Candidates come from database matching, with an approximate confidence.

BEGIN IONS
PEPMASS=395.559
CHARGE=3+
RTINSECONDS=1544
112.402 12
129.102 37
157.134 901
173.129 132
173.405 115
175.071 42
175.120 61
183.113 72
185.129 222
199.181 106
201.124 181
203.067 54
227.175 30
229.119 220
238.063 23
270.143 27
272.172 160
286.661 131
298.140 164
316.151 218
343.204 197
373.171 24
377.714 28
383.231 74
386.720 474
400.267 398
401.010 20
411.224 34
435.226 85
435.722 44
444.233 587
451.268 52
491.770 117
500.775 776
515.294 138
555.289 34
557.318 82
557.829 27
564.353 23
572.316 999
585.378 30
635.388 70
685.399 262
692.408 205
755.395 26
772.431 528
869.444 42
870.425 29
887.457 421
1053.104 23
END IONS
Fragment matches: a2+ at 157.13; internal SL-CO at 173.13; internal DS-CO at 175.07; y1+ at 175.12; internal SL-H2O at 183.11; b2+ at 185.13; internal LL-CO at 199.18; internal SL at 201.12; internal DS at 203.07; internal LL at 227.18; internal LD at 229.12; y2+ at 272.17; y5++ at 286.66; internal LDS-H2O at 298.14; internal LDS at 316.15; y6++ at 343.20; internal DSLG at 373.17; y7-H2O++ at 377.71; y7++ at 386.72; y3+ at 400.27; y8-H2O++ at 435.23; y8-NH3++ at 435.72; y8++ at 444.23; y9-H2O++ at 491.77; y9++ at 500.78; y4+ at 515.29; y5-NH3+ at 555.29; y10++ at 557.32; y5+ at 572.32; y6+ at 685.40; y7+ at 772.43; y8-H2O+ at 869.44; y8-NH3+ at 870.43; y8+ at 887.46
Proposed sequence: ALLDSLGDKPR (0.99)
Mods: none | Calculated monoisotopic mass: 1183.6561 Da | Explained intensity: 91% | Bonds covered: 10 of 10 | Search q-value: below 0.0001 | From protein: Cysteine--tRNA ligase (cysS1, A0A0D8FWK9) | Residues: 23-33 | Protein's organism: Ferrimicrobium acidiphilum | Observed mass: 1183.655 Da
Looks chimeric with: VGALYLR, 2+, precursor 396.24. Ions: y3+ at 451.27; y4+ at 564.35; y5+ at 635.39; y6+ at 692.41

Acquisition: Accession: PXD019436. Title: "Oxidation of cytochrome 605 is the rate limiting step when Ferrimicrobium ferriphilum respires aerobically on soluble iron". The analysed material came from Ferrimicrobium acidiphilum DSM 19497. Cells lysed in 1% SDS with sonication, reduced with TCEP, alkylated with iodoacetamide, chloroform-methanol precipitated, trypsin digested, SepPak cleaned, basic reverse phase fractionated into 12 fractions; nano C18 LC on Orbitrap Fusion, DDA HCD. Sample conditions: strain: DSM 19497; material: cells. Digestion of the proteins employed trypsin. Data were collected with HCD fragmentation on Orbitrap Fusion.